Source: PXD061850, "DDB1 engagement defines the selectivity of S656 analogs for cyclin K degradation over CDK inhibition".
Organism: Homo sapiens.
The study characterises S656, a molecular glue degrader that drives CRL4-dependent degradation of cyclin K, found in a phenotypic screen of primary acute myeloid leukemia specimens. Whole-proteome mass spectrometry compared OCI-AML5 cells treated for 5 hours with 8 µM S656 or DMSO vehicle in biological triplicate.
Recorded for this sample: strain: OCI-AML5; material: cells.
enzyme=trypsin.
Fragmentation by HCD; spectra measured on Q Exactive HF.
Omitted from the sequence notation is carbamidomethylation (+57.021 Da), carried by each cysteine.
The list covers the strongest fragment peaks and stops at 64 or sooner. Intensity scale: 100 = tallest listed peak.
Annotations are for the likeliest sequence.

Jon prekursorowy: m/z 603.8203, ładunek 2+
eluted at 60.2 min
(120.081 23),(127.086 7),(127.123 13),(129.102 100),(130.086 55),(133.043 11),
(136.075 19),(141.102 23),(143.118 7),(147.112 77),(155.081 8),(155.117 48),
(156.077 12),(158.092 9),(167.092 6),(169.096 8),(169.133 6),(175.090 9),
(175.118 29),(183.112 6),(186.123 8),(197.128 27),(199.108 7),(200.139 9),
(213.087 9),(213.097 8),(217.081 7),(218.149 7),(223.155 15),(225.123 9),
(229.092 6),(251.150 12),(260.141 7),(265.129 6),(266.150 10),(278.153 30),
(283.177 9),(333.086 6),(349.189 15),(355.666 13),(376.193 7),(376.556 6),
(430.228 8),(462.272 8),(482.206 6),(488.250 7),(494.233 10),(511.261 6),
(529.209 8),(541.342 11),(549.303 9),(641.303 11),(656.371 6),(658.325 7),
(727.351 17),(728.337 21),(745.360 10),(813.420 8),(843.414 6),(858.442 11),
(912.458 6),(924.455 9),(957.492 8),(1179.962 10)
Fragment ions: 147.112 y(1), 278.153 y(2), 349.189 y(3), 462.272 y(4), 549.303 y(5), 924.455 y(8), 155.117 b(1), 283.177 b(2), 511.261 b(4), 658.325 b(5), 745.360 b(6), 858.442 b(7), 129.102 y(1)-H2O, 130.086 y(1)-NH3, 260.141 y(2)-H2O, 266.150 b(2)-NH3, 494.233 b(4)-NH3, 641.303 b(5)-NH3, 727.351 b(6)-H2O, 728.337 b(6)-NH3, 912.458 b(8)-NH3, 127.123 a(1), 229.092 int. NN, 120.081 imm. F
Ranked matches:
* [Delta:H(2)C(2)]-KQNNFSLAMK, 0.90
Error: +2.8 ppm; Matched intensity: 57%; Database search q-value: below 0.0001; Protein match: DNA-dependent protein kinase catalytic subunit (PRKDC, P78527); Protein's organism: Homo sapiens; Stretches of unproven order: none